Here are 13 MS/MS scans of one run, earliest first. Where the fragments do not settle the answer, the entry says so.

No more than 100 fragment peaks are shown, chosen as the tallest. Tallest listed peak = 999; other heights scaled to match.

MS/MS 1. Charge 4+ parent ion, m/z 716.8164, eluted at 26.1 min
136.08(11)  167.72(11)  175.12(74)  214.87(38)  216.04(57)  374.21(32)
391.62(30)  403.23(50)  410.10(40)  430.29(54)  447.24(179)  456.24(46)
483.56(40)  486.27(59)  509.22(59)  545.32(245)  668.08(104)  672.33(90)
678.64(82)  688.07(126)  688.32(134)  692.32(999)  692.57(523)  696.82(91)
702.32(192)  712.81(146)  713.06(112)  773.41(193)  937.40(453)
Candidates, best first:
- (tmt)-SLDNNY(ph)STPNERGDHNRT(ph)LDR with an M+1 precursor | outside chance
- (tmt)-SLDNNY(ph)ST(ph)PNERGDHNRTLDR with an M+1 precursor | outside chance
- (tmt)-SLDNNYST(ph)PNERGDHNRT(ph)LDR with an M+1 precursor | outside chance
- (tmt)-SLDNNY(ph)S(ph)TPNERGDHNRTLDR with an M+1 precursor | outside chance
Assigned peaks for the first candidate: 175.12 (y1), 403.23 (y3), 483.56 (y11³⁺), 430.29 (b2), 545.32 (b3), 773.41 (b5), 486.27 (y4-H3PO4), 447.24 (y7-H3PO4²⁺), 136.08 (imm Y), 216.04 (imm Y(ph))

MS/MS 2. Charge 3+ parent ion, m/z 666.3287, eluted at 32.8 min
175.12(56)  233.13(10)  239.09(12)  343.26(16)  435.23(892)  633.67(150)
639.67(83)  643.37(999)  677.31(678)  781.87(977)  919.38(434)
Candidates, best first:
- (tmt)-LGQDPY(ph)RLGHDPYR with an M+1 precursor | probable
Modifications: a TMT 6/10/11-plex tag on the N-terminus and phosphorylation on Y6
Matched intensity: 61%
Assigned peaks: 175.12 (y1), 435.23 (y3), 677.31 (y10²⁺), 343.26 (b1), 643.37 (b4)

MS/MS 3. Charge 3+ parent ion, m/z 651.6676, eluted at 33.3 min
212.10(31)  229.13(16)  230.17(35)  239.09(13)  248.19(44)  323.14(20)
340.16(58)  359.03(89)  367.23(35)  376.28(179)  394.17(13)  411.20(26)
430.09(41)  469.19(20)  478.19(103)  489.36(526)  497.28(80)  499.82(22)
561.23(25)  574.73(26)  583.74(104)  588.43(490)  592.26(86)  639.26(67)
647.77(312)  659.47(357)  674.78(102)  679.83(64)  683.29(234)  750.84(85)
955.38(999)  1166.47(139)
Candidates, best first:
- (tmt)-HTY(ph)EDPNQAVLK(tmt) | secure
Modifications: a TMT 6/10/11-plex tag on the N-terminus, phosphorylation on Y3 and a TMT 6/10/11-plex tag on K12
Precursor error: -0.0 ppm
Matched intensity: 87%
Specificity: one end was not made by the enzyme
Assigned peaks: 376.28 (y1), 489.36 (y2), 588.43 (y3), 659.47 (y4), 499.82 (y7²⁺), 367.23 (b1), 955.38 (b5), 478.19 (b5²⁺), 1166.47 (b7), 583.74 (b7²⁺), 647.77 (b8²⁺), 683.29 (b9²⁺), 469.19 (b5-H2O²⁺), 574.73 (b7-H2O²⁺), 639.26 (b8-NH3²⁺), 674.78 (b9-NH3²⁺), 212.10 (internal PN), 340.16 (internal PNQ), 411.20 (internal PNQA), 230.17 (cleaved tag)

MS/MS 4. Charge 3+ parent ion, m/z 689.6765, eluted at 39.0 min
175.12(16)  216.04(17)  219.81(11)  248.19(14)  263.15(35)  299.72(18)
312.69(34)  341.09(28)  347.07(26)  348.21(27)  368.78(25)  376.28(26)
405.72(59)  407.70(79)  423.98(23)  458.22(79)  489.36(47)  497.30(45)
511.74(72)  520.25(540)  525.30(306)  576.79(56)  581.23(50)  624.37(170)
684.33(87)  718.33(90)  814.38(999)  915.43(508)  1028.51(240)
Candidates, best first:
- (tmt)-ASHVADNDITPY(ph)LVSR | secure
Modifications: a TMT 6/10/11-plex tag on the N-terminus and phosphorylation on Y12
Precursor error: +1.9 ppm
Matched intensity: 89%
Specificity: one end was not made by the enzyme
Assigned peaks: 175.12 (y1), 814.38 (y6), 407.70 (y6²⁺), 915.43 (y7), 458.22 (y7²⁺), 1028.51 (y8), 525.30 (b3), 263.15 (b3²⁺), 624.37 (b4), 312.69 (b4²⁺), 348.21 (b5²⁺), 405.72 (b6²⁺), 520.25 (b8²⁺), 576.79 (b9²⁺), 511.74 (b8-NH3²⁺), 497.30 (a3), 341.09 (internal PY(ph)), 216.04 (imm Y(ph))

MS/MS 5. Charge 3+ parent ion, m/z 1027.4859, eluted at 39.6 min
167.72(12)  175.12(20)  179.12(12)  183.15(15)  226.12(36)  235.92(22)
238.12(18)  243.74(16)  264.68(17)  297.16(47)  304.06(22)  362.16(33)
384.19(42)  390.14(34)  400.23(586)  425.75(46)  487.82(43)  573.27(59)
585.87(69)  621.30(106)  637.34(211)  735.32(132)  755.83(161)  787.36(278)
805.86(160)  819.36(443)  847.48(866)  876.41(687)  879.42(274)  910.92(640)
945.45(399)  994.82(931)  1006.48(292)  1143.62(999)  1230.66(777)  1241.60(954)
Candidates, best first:
- (tmt)-M(ox)K(tmt)DC(cam)EY(ph)QQISPGAAPLPAS(ph)PGAR with an M+2 precursor | probable
Modifications: a TMT 6/10/11-plex tag on the N-terminus, oxidation on M1, a TMT 6/10/11-plex tag on K2, carbamidomethylation on C4, phosphorylation on Y6 and phosphorylation on S19
Matched intensity: 59%
Assigned peaks: 175.12 (y1), 400.23 (y4), 735.32 (y7), 945.45 (y9), 1241.60 (y13), 621.30 (y13²⁺), 819.36 (b8²⁺), 637.34 (y7-H3PO4), 847.48 (y9-H3PO4), 1143.62 (y13-H3PO4), 1230.66 (y14-H3PO4), 226.12 (internal PGA), 297.16 (internal PGAA)

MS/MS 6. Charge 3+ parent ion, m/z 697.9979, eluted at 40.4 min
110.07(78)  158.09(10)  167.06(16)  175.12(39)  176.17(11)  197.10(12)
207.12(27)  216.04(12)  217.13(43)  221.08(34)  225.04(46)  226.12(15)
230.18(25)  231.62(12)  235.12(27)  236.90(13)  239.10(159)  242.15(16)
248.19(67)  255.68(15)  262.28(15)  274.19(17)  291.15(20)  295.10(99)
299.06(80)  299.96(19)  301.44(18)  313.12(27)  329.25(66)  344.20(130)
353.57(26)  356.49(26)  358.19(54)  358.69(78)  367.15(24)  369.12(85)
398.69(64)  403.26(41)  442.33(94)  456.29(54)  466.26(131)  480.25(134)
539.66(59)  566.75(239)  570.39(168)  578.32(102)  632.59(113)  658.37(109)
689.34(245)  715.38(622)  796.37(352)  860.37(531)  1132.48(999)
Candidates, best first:
- (tmt)-FNSHPFPGAAGY(ph)PTYR with an M+1 precursor | outside chance
- (tmt)-FNSHPFPGAAGYPTY(ph)R with an M+1 precursor | outside chance
Assigned peaks for the first candidate: 175.12 (y1), 1132.48 (y10), 566.75 (y10²⁺), 578.32 (b3), 715.38 (b4), 358.19 (b4²⁺), 480.25 (b6²⁺), 158.09 (y1-NH3), 207.12 (internal HP-CO), 226.12 (internal PGA), 235.12 (internal HP), 110.07 (imm H), 216.04 (imm Y(ph)), 358.69 (b4²⁺ M+1)

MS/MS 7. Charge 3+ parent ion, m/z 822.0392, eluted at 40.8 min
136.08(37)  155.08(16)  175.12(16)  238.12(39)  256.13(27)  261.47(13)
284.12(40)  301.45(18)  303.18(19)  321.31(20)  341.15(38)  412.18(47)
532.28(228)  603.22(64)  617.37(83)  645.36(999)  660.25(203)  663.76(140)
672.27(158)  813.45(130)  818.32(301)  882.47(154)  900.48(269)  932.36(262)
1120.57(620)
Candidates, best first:
- (tmt)-NGMLPASYGPGEQNGTGGY(ph)QR with an M+1 precursor | secure
Modifications: a TMT 6/10/11-plex tag on the N-terminus and phosphorylation on Y19
Matched intensity: 97%
Assigned peaks: 175.12 (y1), 303.18 (y2), 603.22 (y4), 660.25 (y5), 818.32 (y7), 932.36 (y8), 672.27 (y12²⁺), 532.28 (b3), 645.36 (b4), 813.45 (b6), 900.48 (b7), 1120.57 (b9), 663.76 (y12-NH3²⁺), 882.47 (b7-H2O), 155.08 (internal GP), 238.12 (internal PAS-H2O), 256.13 (internal PAS), 284.12 (internal PGE), 341.15 (internal GPGE), 412.18 (internal PGEQ), 136.08 (imm Y)

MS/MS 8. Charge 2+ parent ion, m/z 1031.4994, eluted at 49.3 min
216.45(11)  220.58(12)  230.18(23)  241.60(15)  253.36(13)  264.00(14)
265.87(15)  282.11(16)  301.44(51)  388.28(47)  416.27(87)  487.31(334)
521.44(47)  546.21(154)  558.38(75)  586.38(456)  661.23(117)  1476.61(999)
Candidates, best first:
- (tmt)-SVAVPAFSQGLDDY(ph)GAR | probable
Modifications: a TMT 6/10/11-plex tag on the N-terminus and phosphorylation on Y14
Precursor error: +3.5 ppm
Matched intensity: 91%
Specificity: one end was not made by the enzyme
Assigned peaks: 546.21 (y4), 661.23 (y5), 1476.61 (y13), 416.27 (b2), 487.31 (b3), 586.38 (b4), 388.28 (a2), 558.38 (a4)

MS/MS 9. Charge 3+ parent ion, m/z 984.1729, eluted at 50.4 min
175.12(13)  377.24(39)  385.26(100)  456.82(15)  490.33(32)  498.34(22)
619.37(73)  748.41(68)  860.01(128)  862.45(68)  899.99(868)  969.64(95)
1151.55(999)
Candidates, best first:
- (tmt)-FLEENSSDPTY(ph)TSSLGGK(tmt)IPIR with an M+1 precursor | uncertain
- (tmt)-FLEENSSDPTYTS(ph)SLGGK(tmt)IPIR with an M+1 precursor | outside chance
- (tmt)-FLEENSSDPTYT(ph)SSLGGK(tmt)IPIR with an M+1 precursor | outside chance
- (tmt)-FLEENSSDPTYTSS(ph)LGGK(tmt)IPIR with an M+1 precursor | outside chance
Assigned peaks for the first candidate: 175.12 (y1), 385.26 (y3), 498.34 (y4), 456.82 (y6²⁺), 969.64 (y7), 899.99 (y14²⁺), 377.24 (b1), 490.33 (b2), 619.37 (b3), 748.41 (b4), 862.45 (b5), 1151.55 (b8)

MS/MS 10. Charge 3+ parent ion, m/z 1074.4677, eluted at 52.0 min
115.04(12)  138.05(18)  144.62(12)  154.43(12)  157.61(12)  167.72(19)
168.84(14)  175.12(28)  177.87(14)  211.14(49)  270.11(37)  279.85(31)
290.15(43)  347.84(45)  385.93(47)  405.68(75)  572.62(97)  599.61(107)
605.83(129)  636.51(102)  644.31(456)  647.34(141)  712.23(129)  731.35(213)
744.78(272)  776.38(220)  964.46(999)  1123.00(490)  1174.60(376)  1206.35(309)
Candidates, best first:
- (tmt)-MSAQESTPIMNGVTGPDGEDY(ph)SPWADR with an M+1 precursor | favoured
- (tmt)-MSAQESTPIMNGVT(ph)GPDGEDYSPWADR with an M+1 precursor | outside chance
Assigned peaks for the first candidate: 175.12 (y1), 290.15 (y2), 644.31 (y5), 731.35 (y6), 647.34 (b4), 776.38 (b5), 964.46 (b7), 1174.60 (b9), 211.14 (internal PI), 270.11 (internal GPD)

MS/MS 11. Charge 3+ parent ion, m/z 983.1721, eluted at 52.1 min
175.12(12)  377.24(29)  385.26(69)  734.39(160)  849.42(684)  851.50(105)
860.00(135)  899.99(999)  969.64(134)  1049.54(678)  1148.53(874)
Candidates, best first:
- (tmt)-FLEDDPSDPTY(ph)TSSLGGK(tmt)IPIR with an M+1 precursor | favoured
- (tmt)-FLEDDPSDPTYTS(ph)SLGGK(tmt)IPIR with an M+1 precursor | outside chance
- (tmt)-FLEDDPSDPTYT(ph)SSLGGK(tmt)IPIR with an M+1 precursor | outside chance
- (tmt)-FLEDDPSDPTYTSS(ph)LGGK(tmt)IPIR with an M+1 precursor | outside chance
Assigned peaks for the first candidate: 175.12 (y1), 385.26 (y3), 969.64 (y7), 899.99 (y14²⁺), 1049.54 (y17²⁺), 377.24 (b1), 734.39 (b4), 849.42 (b5), 1148.53 (b8)

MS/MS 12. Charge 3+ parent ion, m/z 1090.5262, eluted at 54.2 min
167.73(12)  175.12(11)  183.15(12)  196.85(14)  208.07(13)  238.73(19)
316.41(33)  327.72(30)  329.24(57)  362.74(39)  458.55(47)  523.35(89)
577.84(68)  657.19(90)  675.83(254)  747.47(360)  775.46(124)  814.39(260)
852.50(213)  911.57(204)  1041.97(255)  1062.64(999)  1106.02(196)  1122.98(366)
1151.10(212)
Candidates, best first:
- (tmt)-VPLAHPEDM(ox)DPSDNY(ph)AEPIDTIFK(tmt) with an M+1 precursor | favoured
- (tmt)-VPLAHPEDM(ox)DPS(ph)DNYAEPIDTIFK(tmt) with an M+1 precursor | outside chance
Assigned peaks for the first candidate: 523.35 (y2), 852.50 (y5), 1062.64 (y7), 329.24 (b1), 747.47 (b5), 675.83 (b10²⁺), 657.19 (internal PSDNY(ph))

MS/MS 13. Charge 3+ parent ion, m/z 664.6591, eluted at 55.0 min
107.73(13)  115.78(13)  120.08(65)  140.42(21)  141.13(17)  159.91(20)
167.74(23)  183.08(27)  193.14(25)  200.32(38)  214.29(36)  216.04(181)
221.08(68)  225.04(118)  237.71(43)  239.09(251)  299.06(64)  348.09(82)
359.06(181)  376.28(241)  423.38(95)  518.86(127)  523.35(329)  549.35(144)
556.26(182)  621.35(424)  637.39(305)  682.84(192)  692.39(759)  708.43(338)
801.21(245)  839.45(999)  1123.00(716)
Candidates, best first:
- (tmt)-YIDAFSDY(ph)ANFK(tmt) | probable
- (tmt)-YIDAFS(ph)DYANFK(tmt) | outside chance
Modifications: a TMT 6/10/11-plex tag on the N-terminus, phosphorylation on Y8 and a TMT 6/10/11-plex tag on K12
Precursor error: +3.6 ppm
Matched intensity: 60%
Specificity: one end was not made by the enzyme
Assigned peaks for the first candidate: 376.28 (y1), 523.35 (y2), 637.39 (y3), 708.43 (y4), 621.35 (b3), 692.39 (b4), 839.45 (b5), 359.06 (internal DY(ph)), 120.08 (imm F), 216.04 (imm Y(ph))

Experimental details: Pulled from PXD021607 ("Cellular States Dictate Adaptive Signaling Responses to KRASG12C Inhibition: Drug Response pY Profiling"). Species of origin: Homo sapiens. Cells lysed in denaturing buffer, reduced/alkylated, trypsin digested, desalted; anti-phosphotyrosine (pY-1000) immunoprecipitation, TMT labelling, IMAC enrichment; nanoLC-MS/MS on Q Exactive HF-X with TMT quantification. The sample: material: KRAS G12C lung cancer cell lines; genotype: KRAS G12C; extract: phosphotyrosine peptide enrichment (anti-pY-1000 and IMAC). Peptides were produced with trypsin as the protease.